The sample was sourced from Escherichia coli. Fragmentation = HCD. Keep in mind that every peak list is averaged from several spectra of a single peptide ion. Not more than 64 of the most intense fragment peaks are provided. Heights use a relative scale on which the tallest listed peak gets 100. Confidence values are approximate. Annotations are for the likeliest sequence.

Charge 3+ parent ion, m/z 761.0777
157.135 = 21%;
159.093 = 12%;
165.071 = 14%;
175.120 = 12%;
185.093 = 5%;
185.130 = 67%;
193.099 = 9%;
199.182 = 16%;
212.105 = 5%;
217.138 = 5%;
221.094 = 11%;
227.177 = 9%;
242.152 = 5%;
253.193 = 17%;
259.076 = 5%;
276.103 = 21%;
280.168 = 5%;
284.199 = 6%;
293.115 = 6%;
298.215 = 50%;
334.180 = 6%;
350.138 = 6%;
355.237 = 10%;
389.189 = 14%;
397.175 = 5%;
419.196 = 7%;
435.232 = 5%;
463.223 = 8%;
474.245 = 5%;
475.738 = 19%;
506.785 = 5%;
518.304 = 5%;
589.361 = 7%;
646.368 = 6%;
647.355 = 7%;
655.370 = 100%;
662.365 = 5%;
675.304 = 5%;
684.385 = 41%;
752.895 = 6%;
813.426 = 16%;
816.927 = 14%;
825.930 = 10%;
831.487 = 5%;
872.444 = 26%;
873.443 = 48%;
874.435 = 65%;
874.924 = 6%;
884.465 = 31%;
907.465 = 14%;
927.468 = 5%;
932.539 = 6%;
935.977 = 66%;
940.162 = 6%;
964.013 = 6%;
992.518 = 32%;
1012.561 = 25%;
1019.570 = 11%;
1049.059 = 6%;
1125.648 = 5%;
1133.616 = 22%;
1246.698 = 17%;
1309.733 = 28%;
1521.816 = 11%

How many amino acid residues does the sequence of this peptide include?
21 residues.

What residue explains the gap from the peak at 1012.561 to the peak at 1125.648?
A difference of 113.087 is observed; it matches leucine or isoleucine (L/I), residue mass 113.084.

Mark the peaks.
175.120 y1 +R, 474.245 y4 +QNG, 684.385 y6 +PI, 813.426 y7 +E, 884.465 y8 +A, 1012.561 y9 +K, 506.785 y9^2, 1125.648 y10 +I, 1309.733 y12 +PS, 655.370 y12^2, 1521.816 y14 +PD, 825.930 y15^2 +E, 907.465 y16^2 +Y, 935.977 y17^2 +G, 992.518 y18^2 +L, 1049.059 y19^2 +I, 185.130 b2 +IA, 298.215 b3 +I, 334.180 y6-NH3^2, 646.368 y12-H2O^2, 752.895 y14-NH3^2, 816.927 y15-H2O^2, 927.468 y17-NH3^2, 157.135 a2, 185.093 internal-PS, 193.099 internal-GY-CO, 199.182 internal-IL-CO, 221.094 internal-GY, 227.177 internal-IL, 242.152 internal-IQ, 284.199 internal-ILG, 293.115 internal-YE, 350.138 internal-GYE, 355.237 internal-AILG, 397.175 internal-PDPS, 463.223 internal-LGYE

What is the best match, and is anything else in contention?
{"IAILGYEPDPSIKAEPIQNGR": "99%"}

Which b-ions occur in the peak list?
b2 and b3.